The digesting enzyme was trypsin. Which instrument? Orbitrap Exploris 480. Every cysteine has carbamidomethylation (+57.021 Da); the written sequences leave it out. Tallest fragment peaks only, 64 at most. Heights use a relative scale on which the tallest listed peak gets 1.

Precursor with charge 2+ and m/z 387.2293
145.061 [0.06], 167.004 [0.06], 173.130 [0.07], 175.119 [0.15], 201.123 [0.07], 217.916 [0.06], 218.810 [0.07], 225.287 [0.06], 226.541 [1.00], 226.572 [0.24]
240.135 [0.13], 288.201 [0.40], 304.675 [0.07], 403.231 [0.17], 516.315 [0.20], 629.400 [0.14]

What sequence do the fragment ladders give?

Precursor at m/z 387.2293 and 2+, hence neutral mass 772.444 Da.

Series: y; read from: C-terminus; start: water plus a proton (19.018):
y1 175.119: +156.101 = R
y2 288.201: +113.082 = L/I
y3 403.231: +115.030 = D
y4 516.315: +113.084 = L/I
y5 629.400: +113.085 = L/I
The gap from the last y ion to the whole peptide (MH+) is 144.05, which corresponds to tentatively G + S, order unknown

Putting the steps together: (144.05 Da)LLDLR. This is not a full sequence. I and L are not distinguished.

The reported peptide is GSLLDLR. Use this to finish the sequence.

144.05 = GS (calculated 144.053)
Its calculated mass is 772.444 Da, and the precursor gives 772.444.

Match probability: 99%
Annotation: y1 at 175.119; y2 at 288.201; y3 at 403.231; y4 at 516.315; y5 at 629.400; b2 at 145.061; b3-H2O at 240.135; internal SL-CO at 173.130; internal SL at 201.123